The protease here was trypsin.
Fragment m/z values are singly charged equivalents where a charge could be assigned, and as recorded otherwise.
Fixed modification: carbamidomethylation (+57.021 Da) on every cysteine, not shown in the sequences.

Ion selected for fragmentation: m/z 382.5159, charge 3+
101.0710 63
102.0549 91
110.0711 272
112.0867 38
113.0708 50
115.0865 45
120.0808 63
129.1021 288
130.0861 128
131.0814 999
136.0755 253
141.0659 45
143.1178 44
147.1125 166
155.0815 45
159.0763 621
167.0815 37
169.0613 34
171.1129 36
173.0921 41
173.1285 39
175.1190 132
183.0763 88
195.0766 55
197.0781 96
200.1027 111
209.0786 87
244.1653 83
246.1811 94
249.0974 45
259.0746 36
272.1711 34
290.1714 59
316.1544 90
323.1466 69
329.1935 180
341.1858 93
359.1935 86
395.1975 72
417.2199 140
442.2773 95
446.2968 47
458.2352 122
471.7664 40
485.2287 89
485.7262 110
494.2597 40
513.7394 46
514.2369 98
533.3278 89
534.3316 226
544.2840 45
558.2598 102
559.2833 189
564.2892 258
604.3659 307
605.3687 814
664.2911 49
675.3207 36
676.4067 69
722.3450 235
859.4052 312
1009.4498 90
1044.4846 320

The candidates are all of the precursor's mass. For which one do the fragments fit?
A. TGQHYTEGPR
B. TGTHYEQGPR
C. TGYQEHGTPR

It is A, TGQHYTEGPR.

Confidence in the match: high
Assigned peaks: 101.0710 = imm(Q) | 102.0549 = imm(E) | 110.0711 = imm(H) | 112.0867 = imm(R-NH3) | 131.0814 = a2 | 136.0755 = imm(Y) | 141.0659 = b2-H2O | 155.0815 = int(GP) | 159.0763 = b2 | 175.1190 = y1 | 272.1711 = y2 | 323.1466 = int(GQH) | 329.1935 = y3 | 458.2352 = y4 | 485.2287 = y8-H2O++ | 485.7262 = y8-NH3++ | 513.7394 = y9-H2O++ | 514.2369 = y9-NH3++ | 559.2833 = y5 | 722.3450 = y6 | 859.4052 = y7 | 1044.4846 = y9